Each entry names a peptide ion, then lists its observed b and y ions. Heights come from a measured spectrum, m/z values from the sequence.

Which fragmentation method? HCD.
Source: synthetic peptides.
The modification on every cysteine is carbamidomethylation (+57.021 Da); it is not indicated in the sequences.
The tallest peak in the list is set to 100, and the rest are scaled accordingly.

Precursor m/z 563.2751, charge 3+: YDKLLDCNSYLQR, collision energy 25
1. 175.119 / 19 y1
2. 208.634 / 3 y3²⁺
3. 279.098 / 17 b2
4. 290.166 / 8 y4²⁺
5. 303.178 / 32 y2
6. 333.682 / 4 y5²⁺
7. 374.697 / 9 b6²⁺
8. 390.704 / 2 y6²⁺
9. 407.193 / 3 b3
10. 416.262 / 100 y3
11. 454.713 / 12 b7²⁺
12. 470.719 / 9 y7²⁺
13. 511.734 / 12 b8²⁺
14. 520.277 / 15 b4
15. 528.232 / 11 y8²⁺
16. 555.250 / 28 b9²⁺
17. 579.325 / 96 y4
18. 633.361 / 29 b5
19. 641.316 / 3 y10²⁺
20. 666.357 / 67 y5
21. 705.364 / 29 y11²⁺
22. 748.388 / 27 b6
23. 762.877 / 28 y12²⁺
24. 780.400 / 30 y6
25. 908.418 / 13 b7
26. 940.431 / 3 y7
27. 1022.461 / 9 b8
28. 1055.458 / 2 y8
29. 1109.493 / 7 b9
30. 1272.557 / 3 b10

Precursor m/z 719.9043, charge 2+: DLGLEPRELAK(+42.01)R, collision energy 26
1. 175.119 / 6 y1
2. 286.140 / 3 b3
3. 399.224 / 3 b4
4. 456.275 / 37 y7²⁺
5. 520.796 / 1 y8²⁺
6. 528.266 / 2 b5
7. 529.346 / 2 y4
8. 605.849 / 5 y10²⁺
9. 632.848 / 1 b11²⁺
10. 662.391 / 100 y11²⁺
11. 910.463 / 1 b8
12. 1023.547 / 4 b9
13. 1094.584 / 1 b10
14. 1264.690 / 6 b11

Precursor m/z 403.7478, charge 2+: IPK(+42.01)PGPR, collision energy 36
1. 175.119 / 3 y1
2. 211.144 / 1 b2
3. 213.627 / 2 y4²⁺
4. 268.166 / 18 b5²⁺
5. 272.172 / 2 y2
6. 298.679 / 2 y5²⁺
7. 329.193 / 4 y3
8. 347.206 / 15 y6²⁺
9. 381.250 / 6 b3
10. 426.246 / 100 y4
11. 596.352 / 17 y5
12. 693.404 / 24 y6

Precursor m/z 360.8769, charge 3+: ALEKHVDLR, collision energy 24
1. 175.119 / 9 y1
2. 185.128 / 16 b2
3. 251.653 / 5 y4²⁺
4. 288.203 / 100 y2
5. 290.166 / 5 b5²⁺
6. 314.171 / 1 b3
7. 320.182 / 51 y5²⁺
8. 384.230 / 25 y6²⁺
9. 397.214 / 5 b7²⁺
10. 403.230 / 35 y3
11. 442.266 / 3 b4
12. 448.751 / 72 y7²⁺
13. 502.298 / 32 y4
14. 505.293 / 60 y8²⁺
15. 579.325 / 4 b5
16. 639.357 / 47 y5
17. 767.452 / 4 y6

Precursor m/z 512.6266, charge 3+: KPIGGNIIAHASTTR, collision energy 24
1. 175.119 / 4 y1
2. 226.155 / 9 b2
3. 336.675 / 25 y6²⁺
4. 339.239 / 5 b3
5. 340.708 / 3 b7²⁺
6. 372.193 / 12 y7²⁺
7. 397.250 / 3 b8²⁺
8. 464.246 / 18 y4
9. 501.298 / 23 b10²⁺
10. 535.283 / 27 y5
11. 536.817 / 15 b11²⁺
12. 567.325 / 4 b6
13. 570.810 / 4 y11²⁺
14. 580.333 / 3 b12²⁺
15. 599.320 / 31 y12²⁺
16. 655.862 / 31 y13²⁺
17. 672.342 / 19 y6
18. 680.409 / 19 b7
19. 704.389 / 100 y14²⁺
20. 743.379 / 22 y7
21. 793.493 / 8 b8
22. 856.464 / 6 y8
23. 864.530 / 14 b9

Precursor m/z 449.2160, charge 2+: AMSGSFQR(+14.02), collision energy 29
1. 189.135 / 12 y1
2. 203.085 / 12 b2
3. 290.117 / 3 b3
4. 317.193 / 4 y2
5. 413.697 / 1 y7²⁺
6. 464.262 / 7 y3
7. 551.294 / 10 y4
8. 608.315 / 24 y5
9. 695.347 / 100 y6
10. 826.388 / 1 y7

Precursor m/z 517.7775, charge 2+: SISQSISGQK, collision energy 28
1. 147.113 / 3 y1
2. 201.123 / 23 b2
3. 288.155 / 4 b3
4. 332.193 / 4 y3
5. 374.203 / 1 y7²⁺
6. 416.214 / 1 b4
7. 417.719 / 6 y8²⁺
8. 419.225 / 10 y4
9. 503.246 / 1 b5
10. 532.309 / 6 y5
11. 619.341 / 28 y6
12. 747.400 / 9 y7
13. 834.432 / 100 y8

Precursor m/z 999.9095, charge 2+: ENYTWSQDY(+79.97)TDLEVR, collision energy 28
1. 175.119 / 6 y1
2. 244.093 / 24 b2
3. 274.187 / 17 y2
4. 403.230 / 8 y3
5. 407.156 / 8 b3
6. 508.204 / 6 b4
7. 516.314 / 16 y4
8. 746.311 / 6 y11²⁺
9. 878.367 / 5 y13²⁺
10. 975.418 / 7 y7
11. 1090.445 / 32 y8
12. 1218.504 / 5 y9
13. 1305.536 / 100 y10
14. 1491.615 / 37 y11
15. 1592.663 / 18 y12